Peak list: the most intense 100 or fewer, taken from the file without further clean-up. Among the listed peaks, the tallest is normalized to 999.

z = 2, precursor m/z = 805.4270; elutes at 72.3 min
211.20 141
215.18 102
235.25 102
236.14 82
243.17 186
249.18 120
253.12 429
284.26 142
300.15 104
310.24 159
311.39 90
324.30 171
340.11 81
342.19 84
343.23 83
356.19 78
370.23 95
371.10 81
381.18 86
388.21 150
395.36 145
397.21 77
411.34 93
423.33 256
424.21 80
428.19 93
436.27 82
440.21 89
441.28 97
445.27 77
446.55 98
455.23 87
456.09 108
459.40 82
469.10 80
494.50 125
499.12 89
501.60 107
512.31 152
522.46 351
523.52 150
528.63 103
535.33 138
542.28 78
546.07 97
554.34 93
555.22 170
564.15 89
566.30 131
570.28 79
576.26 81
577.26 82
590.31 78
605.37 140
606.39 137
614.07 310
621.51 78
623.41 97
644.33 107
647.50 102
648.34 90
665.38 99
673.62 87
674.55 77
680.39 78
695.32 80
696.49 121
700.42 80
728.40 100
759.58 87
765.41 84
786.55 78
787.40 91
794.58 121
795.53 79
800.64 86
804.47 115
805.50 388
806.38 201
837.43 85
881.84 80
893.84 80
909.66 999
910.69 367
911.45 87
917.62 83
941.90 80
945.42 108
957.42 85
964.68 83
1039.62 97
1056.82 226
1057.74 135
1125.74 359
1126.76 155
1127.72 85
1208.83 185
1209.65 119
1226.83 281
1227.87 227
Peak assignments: y2 at 253.12 | y5 at 554.34 | b3 at 310.24 | b4 at 423.33 | b5 at 522.46 | b6 at 623.41 | b7 at 680.39 | b8 at 794.58 | b9 at 909.66 | b6-H2O at 605.37 | b10-NH3 at 1039.62 | b11-H2O at 1125.74 | a4 at 395.36 | b4 isotope at 424.21 | b5 isotope at 523.52 | b8 isotope at 795.53 | b9 isotope at 910.69 | b11-H2O isotope at 1126.76
Possible identities:
1. VPLIVTGNDFSTLYA (secure)
Molecular formula: C75H116N16O23
Precursor error: -0.3 ppm
Explained intensity: 31%
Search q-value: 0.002
Observed mass: 1608.839 Da

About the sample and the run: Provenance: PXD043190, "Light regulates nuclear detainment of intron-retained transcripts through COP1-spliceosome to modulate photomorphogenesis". Organism: Arabidopsis thaliana. Conditions of this sample: genotype: DCS4 overexpression (Flag tag); treatment: immunoprecipitation bait DCS4 (Flag tag). Digestion of the proteins employed trypsin. Measured on Orbitrap Fusion (HCD). Fragment m/z values are accurate only to about 0.5.